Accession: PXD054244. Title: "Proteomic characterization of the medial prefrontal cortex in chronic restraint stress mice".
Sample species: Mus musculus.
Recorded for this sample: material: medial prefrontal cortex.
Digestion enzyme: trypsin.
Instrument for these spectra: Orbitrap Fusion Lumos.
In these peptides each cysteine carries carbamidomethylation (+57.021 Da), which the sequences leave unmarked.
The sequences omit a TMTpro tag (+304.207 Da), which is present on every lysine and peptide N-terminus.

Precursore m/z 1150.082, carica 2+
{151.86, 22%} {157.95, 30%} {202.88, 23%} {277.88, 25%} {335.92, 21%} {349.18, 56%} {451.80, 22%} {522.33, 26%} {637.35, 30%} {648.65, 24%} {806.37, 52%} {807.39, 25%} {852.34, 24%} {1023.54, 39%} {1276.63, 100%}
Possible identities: {"SSASVTGEPPLYPTGSDSSR": "tentative"}
Measured neutral mass: 2298.149 Da
Peak labels: y3 349.18 | a3 522.33 | b4 637.35 | y8 806.37 | b8 1023.54 | y12 1276.63